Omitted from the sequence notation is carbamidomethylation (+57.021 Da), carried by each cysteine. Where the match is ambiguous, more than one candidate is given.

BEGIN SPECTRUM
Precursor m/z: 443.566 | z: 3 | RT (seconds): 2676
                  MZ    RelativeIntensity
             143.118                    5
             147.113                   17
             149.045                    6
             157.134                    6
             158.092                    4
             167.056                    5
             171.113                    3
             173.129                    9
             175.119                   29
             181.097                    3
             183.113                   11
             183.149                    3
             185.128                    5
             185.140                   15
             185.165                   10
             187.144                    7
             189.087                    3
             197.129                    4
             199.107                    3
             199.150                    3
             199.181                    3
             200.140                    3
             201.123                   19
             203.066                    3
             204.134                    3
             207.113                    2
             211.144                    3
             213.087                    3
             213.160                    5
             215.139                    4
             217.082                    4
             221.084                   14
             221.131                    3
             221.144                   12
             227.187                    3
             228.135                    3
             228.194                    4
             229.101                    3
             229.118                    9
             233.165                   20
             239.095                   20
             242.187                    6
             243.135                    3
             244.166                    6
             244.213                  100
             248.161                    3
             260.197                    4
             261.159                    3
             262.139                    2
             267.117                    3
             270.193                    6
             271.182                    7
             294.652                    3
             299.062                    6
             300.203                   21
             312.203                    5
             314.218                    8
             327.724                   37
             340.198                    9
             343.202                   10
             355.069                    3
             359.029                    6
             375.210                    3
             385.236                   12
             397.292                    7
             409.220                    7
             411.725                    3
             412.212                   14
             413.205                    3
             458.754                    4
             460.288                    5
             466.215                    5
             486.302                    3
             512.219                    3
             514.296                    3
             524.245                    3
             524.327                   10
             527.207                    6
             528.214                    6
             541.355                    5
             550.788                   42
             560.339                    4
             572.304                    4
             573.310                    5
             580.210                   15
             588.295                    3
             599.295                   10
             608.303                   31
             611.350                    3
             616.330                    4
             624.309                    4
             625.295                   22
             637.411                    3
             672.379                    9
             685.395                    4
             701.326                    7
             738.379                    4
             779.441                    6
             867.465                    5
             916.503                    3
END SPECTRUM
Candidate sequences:
1. LDSEDDLPLRR: firm
Molecular formula: C55H93N17O21
Cleavages seen: 6 of 10
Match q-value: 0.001
Measured neutral mass: 1327.676 Da
Stretches of unproven order: S3-D5, P8-R10
Fragment ions:
- y1-NH3, 158.092
- y1, 175.119
- a2, 201.123
- b2, 229.118
- y4^2+, 271.182
- y5^2+, 327.724
- y6^2+, 385.236
- y4-NH3, 524.327
- y4, 541.355
- y9^2+, 550.788
- y10-H2O^2+, 599.295
- y10^2+, 608.303
- y5-NH3, 637.411
- y7-NH3, 867.465

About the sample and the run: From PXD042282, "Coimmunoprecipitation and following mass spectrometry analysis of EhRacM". Taxon: Entamoeba histolytica HM-1:IMSS. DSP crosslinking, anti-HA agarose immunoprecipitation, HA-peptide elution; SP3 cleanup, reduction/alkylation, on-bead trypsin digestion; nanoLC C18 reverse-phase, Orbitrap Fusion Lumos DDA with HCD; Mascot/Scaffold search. Experimental condition: strain: HM-1:IMSS; material: trophozoites; genotype: HA-EhRacM overexpression; treatment: DSP crosslinking; medium: BIS medium; extract: anti-HA co-immunoprecipitation eluate. enzyme=trypsin. Acquisition instrument: Orbitrap Fusion Lumos.